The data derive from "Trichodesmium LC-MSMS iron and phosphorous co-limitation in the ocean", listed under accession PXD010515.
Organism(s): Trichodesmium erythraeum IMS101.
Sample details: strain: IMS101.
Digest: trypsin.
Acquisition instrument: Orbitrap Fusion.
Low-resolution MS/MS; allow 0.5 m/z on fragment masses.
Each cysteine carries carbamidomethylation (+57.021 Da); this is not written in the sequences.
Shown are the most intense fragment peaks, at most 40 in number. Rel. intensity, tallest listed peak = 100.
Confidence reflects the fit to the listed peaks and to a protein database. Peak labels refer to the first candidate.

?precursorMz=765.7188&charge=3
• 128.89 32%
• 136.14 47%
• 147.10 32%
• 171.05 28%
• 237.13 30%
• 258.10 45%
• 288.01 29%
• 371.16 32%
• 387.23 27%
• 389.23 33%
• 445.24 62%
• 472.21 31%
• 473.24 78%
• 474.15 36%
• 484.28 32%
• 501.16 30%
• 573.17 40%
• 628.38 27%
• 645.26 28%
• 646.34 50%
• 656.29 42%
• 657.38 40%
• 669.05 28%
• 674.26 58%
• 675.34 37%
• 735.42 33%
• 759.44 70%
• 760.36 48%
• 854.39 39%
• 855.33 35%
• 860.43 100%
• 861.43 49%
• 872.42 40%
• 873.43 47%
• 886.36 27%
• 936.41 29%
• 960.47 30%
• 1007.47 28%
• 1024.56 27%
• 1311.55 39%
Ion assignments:
136.14 → immonium Y
147.10 → y1
371.16 → b3-H2O
389.23 → y3
646.34 → y5
656.29 → y11++ or b6-H2O
674.26 → b6
759.44 → y6
854.39 → b8-H2O
860.43 → y7
861.43 → y7 iso1
872.42 → b8
1024.56 → b10-H2O
Possible sequences: {"MKEATLPTIGDDYTLEQIEK": 0.90}
Modified residues: none
Formula: C100H163N23O36S
Calculated monoisotopic mass: 2294.1352 Da
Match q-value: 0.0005
Organism: Trichodesmium erythraeum
Residues the ladder does not order: M1-L6, P7-T8, I9-Y13, E16-Q17, I18-E19